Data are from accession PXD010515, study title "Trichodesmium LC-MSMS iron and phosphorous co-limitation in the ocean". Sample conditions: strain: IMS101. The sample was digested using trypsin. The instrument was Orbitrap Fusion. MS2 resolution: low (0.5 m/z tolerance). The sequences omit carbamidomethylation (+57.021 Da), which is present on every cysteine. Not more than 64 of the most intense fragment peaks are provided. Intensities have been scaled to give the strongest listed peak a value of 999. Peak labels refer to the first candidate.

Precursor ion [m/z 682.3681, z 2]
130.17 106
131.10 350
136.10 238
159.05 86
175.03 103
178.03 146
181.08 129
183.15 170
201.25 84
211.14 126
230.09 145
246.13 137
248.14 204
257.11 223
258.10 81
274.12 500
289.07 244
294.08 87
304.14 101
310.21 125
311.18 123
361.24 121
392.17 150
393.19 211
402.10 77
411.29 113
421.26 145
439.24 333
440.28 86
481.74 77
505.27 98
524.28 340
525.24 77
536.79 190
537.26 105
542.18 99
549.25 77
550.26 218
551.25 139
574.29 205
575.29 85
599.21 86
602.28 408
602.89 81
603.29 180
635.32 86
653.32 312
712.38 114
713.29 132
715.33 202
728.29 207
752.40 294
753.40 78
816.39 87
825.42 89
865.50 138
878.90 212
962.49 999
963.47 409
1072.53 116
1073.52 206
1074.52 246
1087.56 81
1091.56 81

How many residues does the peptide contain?
Length: 11 residues.

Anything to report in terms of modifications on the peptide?
No, nothing to report.

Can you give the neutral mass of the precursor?
1362.722 Da; that is (m/z − 1.00728) times 2.

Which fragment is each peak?
ion	m/z
y2 +TK	248.14
y3 +I	361.24
y4 +Y	524.28
y5 +E	653.32
y6 +V	752.40
y7 +L	865.50
y8 +P	962.49
y8^2	481.74
b2 +LC	274.12
b3 +Q	402.10
y2-H2O	230.09
y5-H2O	635.32
a2	246.13
imm Y	136.10
y4 13C	525.24
y6 13C	753.40
y8 13C	963.47

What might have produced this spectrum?
LCQPLVEYITK
P(correct): 99%
Other candidates: none found

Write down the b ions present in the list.
b2 and b3.

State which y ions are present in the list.
y2, y3, y4, y5, y6, y7 and y8.

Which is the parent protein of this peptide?
Phytoene dehydrogenase (Tery_4011, Q10XJ3), residues 216 to 226.

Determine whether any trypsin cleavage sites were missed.
No.